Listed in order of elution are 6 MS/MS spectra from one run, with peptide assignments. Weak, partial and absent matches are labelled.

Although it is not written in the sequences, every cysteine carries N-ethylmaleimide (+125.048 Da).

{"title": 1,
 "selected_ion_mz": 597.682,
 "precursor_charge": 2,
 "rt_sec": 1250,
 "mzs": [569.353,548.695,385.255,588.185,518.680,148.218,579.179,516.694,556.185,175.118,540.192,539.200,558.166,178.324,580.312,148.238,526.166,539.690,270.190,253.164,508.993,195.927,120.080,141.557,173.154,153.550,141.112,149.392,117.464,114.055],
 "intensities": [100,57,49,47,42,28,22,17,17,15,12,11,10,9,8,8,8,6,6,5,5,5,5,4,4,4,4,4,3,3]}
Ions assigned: no assignments
Possible sequences: no confident match
Measured neutral mass: 1193.349 Da

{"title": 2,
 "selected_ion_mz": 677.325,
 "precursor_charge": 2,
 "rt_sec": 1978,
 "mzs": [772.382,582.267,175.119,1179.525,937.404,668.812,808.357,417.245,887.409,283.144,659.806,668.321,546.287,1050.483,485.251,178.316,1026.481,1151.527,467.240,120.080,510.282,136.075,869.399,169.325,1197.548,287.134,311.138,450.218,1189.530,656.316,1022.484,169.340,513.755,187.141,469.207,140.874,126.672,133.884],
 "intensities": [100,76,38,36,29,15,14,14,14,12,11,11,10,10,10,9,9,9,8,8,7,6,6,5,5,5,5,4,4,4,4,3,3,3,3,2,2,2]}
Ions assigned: no assignments
Possible sequences: unassigned
Measured neutral mass: 1352.635 Da

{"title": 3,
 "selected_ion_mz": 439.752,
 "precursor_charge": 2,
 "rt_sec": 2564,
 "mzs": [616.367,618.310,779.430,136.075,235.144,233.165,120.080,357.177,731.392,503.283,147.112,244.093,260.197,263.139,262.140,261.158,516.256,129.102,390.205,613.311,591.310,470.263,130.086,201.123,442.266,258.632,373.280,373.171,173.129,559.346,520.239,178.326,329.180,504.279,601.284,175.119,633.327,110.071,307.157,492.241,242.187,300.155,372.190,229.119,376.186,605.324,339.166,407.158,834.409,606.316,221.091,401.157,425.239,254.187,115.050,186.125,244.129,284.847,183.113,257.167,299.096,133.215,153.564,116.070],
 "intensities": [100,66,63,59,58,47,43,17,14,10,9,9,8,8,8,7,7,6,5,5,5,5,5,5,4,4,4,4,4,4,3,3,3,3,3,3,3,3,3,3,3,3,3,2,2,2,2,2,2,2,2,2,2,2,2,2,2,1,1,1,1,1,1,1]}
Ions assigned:
147.112	y1 +K
260.197	y2 +L
373.280	y3 +L
559.346	y5 +GE
616.367	y6 +G
779.430	y7 +Y
263.139	b2 +VY
129.102	y1-H2O
130.086	y1-NH3
242.187	y2-H2O
235.144	a2
115.050	internal-GG
221.091	internal-YG
244.093	internal-GGE
300.155	internal-GEL
357.177	internal-GGEL
407.158	internal-YGGE
136.075	immonium Y
Possible sequences:
1. VYGGELLK 90%
Modifications: none; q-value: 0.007; Measured neutral mass: 877.489 Da

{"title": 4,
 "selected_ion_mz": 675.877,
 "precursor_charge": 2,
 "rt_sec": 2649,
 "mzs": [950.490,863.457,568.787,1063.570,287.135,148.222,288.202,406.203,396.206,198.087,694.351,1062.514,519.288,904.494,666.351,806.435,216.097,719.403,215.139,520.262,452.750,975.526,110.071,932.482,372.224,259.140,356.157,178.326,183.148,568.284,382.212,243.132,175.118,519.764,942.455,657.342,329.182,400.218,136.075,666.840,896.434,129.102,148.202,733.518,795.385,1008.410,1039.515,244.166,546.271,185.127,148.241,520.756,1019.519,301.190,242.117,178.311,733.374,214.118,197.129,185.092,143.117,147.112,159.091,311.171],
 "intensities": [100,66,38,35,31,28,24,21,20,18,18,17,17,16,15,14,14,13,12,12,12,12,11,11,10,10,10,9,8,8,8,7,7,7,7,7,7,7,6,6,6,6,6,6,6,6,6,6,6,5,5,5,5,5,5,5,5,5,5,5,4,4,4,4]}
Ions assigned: no assignments
Possible sequences: none found
Measured neutral mass: 1349.739 Da
Part of the spectrum fits: ASGALSGSSIISSGR/2 at m/z 675.35, with y1 175.118, b3 216.097, b4 287.135, b5 400.218, y4 406.203, y5 519.288, y7 719.403, y8 806.435, y9 863.457, y10 950.490, y11 1063.570

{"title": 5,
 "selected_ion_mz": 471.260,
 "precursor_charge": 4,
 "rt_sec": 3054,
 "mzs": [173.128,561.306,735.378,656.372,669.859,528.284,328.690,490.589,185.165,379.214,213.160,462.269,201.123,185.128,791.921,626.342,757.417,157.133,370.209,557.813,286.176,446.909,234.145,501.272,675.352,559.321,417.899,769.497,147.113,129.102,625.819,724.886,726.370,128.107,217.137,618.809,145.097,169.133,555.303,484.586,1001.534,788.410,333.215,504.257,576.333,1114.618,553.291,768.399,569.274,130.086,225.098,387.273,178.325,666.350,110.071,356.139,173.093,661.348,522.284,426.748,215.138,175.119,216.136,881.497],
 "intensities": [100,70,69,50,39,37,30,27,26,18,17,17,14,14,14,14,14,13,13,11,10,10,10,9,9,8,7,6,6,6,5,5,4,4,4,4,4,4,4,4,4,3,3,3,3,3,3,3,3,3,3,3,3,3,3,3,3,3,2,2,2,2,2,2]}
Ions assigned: no assignments
Possible sequences: no reliable match
Measured neutral mass: 1881.011 Da

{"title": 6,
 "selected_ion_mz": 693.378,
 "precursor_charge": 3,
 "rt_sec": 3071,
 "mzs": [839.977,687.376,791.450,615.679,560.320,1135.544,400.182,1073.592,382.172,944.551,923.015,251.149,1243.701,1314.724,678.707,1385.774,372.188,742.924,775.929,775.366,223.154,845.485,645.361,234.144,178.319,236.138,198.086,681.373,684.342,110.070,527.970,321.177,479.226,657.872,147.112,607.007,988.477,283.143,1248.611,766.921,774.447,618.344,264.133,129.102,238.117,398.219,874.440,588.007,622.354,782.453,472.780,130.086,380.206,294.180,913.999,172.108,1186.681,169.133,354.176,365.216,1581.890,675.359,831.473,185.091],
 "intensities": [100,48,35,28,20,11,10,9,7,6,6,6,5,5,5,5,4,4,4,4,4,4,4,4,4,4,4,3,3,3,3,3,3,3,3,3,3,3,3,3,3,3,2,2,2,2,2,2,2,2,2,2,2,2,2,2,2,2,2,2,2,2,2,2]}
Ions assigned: no assignments
Possible sequences: not identified
Measured neutral mass: 2077.112 Da

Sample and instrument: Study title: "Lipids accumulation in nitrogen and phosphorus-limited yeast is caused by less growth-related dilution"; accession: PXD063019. The study covers Yarrowia lipolytica and Rhodotorula toruloides. Sample conditions: strain: IFO0880; material: cells; method: label-free data-dependent acquisition, Orbitrap Fusion Lumos. The protease here was trypsin. The method of fragmentation was HCD.